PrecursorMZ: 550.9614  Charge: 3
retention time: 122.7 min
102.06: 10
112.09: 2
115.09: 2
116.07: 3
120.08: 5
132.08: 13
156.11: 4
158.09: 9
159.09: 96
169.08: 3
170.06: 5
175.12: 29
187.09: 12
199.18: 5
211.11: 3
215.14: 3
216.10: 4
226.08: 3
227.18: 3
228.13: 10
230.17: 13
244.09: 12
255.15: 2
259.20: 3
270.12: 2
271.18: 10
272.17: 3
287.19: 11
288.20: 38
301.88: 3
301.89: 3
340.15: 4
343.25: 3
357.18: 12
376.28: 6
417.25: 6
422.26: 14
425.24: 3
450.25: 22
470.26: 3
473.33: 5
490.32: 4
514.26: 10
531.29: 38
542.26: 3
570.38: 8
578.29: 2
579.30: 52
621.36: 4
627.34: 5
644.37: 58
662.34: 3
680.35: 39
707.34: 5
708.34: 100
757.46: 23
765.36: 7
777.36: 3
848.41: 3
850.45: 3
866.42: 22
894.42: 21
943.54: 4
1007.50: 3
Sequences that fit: {"[TMT6plex]-GYEEWLLNEIR": "almost certain"}
PTMs: a TMT 6/10/11-plex tag on the N-terminus
Chemical formula: C73[13C]4H116N17[15N]O22
Monoisotopic mass: 1649.8616 Da
Mass error: +0.5 ppm
Matched intensity: 84%
Bonds covered: 10 of 10
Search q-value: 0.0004
Precursor neutral mass: 1649.862 Da
Peaks accounted for: y(1) at 175.12, y(2) at 288.20, y(3) at 417.25, y(4) at 531.29, y(5) at 644.37, y(6) at 757.46, y(7) at 943.54, b(1) at 287.19, b(2) at 450.25, b(3) at 579.30, b(4) at 708.34, b(5) at 894.42, b(6) at 1007.50, y(1)-NH3 at 158.09, y(2)-NH3 at 271.18, y(4)-NH3 at 514.26, y(5)-NH3 at 627.34, a(1) at 259.20, a(2) at 422.26, a(4) at 680.35, a(5) at 866.42, int(LL-CO) at 199.18, int(NE-CO) at 216.10, int(NE-H2O) at 226.08, int(LL) at 227.18, int(LN) at 228.13, int(NE) at 244.09, int(LNE) at 357.18, int(LLNE) at 470.26, E immonium at 102.06, R-NH3 immonium at 112.09, W immonium at 159.09, tag ion at 230.17

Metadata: Sample: Mus musculus. Experimental condition: material: heart; mixed conditions: sexes and strains or genotypes in one TMT set; fraction: 3. For digestion, trypsin was used. Setup: Q Exactive HF, HCD.